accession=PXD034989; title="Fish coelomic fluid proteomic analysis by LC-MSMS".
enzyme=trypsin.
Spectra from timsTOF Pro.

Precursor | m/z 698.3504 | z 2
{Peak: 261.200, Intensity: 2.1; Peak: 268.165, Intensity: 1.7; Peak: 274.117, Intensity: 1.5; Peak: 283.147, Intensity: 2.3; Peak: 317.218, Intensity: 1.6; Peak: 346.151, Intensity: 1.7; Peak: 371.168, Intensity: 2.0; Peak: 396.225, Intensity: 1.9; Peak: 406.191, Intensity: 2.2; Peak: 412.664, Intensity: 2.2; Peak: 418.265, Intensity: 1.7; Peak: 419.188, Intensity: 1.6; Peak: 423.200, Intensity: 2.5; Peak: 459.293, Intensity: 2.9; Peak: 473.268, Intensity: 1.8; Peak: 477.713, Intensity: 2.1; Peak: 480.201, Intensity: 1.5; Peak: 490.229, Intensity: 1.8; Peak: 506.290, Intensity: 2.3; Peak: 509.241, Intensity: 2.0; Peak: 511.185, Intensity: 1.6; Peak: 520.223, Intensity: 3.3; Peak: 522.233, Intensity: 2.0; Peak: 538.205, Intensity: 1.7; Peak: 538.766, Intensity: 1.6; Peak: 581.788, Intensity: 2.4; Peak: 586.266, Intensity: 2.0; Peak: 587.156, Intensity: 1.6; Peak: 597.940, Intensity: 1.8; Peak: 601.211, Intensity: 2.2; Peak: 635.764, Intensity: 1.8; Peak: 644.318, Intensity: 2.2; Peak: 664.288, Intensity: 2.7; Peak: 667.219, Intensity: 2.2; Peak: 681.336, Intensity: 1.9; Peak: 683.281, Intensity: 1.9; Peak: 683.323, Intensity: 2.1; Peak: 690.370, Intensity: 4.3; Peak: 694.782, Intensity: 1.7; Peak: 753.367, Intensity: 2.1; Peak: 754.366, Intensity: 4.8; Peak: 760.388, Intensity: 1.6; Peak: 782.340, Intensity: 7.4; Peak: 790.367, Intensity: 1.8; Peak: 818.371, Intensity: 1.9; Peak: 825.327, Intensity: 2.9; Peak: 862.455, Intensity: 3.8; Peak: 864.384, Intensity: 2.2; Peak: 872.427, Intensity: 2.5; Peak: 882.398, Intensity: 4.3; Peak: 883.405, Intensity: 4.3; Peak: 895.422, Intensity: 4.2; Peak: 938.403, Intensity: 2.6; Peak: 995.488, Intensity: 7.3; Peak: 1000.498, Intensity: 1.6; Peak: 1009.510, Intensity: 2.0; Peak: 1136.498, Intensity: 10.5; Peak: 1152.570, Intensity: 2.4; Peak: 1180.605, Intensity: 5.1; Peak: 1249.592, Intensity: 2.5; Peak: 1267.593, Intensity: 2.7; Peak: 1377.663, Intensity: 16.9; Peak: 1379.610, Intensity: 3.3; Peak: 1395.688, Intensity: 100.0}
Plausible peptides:
1. KDGSFEC(+57.02)IQAIK | probable
Share of listed intensity explained: 45%; Cleavages seen: 7 of 11; Neutral mass: 1394.686 Da
Peak annotations: 412.664 b7²⁺; 459.293 y4; 664.288 b6; 1136.498 b10; 1152.570 y10; 1249.592 b11; 1267.593 y11; 1395.688 parent
Probable second peptide in the scan: TDGKLEGPFSMSK, 2+, precursor 698.84. Ions: 644.318 b6; 882.398 y8; 995.488 y9; 1180.605 y11